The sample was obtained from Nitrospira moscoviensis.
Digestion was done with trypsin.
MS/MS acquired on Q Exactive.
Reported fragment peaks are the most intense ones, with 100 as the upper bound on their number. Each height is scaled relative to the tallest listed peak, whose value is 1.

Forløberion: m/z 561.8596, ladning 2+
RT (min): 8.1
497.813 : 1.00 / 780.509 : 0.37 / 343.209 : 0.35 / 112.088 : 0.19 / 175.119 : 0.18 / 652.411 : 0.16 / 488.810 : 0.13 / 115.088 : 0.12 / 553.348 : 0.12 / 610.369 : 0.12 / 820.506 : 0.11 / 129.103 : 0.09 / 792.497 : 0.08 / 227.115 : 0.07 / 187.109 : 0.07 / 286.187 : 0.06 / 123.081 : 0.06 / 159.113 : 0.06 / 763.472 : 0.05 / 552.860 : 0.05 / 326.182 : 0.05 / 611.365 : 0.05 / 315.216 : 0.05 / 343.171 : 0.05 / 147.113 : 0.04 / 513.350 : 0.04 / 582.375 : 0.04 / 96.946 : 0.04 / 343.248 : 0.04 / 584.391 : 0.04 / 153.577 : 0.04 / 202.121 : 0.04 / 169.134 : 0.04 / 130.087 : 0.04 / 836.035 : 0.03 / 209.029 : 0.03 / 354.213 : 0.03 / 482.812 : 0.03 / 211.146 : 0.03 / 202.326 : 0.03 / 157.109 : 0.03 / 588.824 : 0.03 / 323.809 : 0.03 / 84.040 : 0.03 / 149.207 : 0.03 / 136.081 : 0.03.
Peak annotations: 780.509 y7, 343.209 b3, 112.088 immonium R-NH3, 488.810 b9^2+, 553.348 p-NH3^2+, 610.369 b6, 820.506 b8, 129.103 y1-H2O, 187.109 b2, 286.187 y2-NH3, 159.113 a2, 552.860 p-H2O^2+, 326.182 b3-NH3, 315.216 a3, 147.113 y1, 513.350 y4, 582.375 a6, 584.391 y5, 130.087 y1-NH3, 354.213 b7^2+, 211.146 int. PI
Top candidate: VSRPVAPIRK (prob. 99%)
Matched intensity: 47% | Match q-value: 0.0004 | Source protein: Uncharacterized protein (NITMOv2_1336, A0A0K2GA63) | Position in protein: 67-76 | Organism: Nitrospira moscoviensis | Stretches of unproven order: V1-S2, P4-V5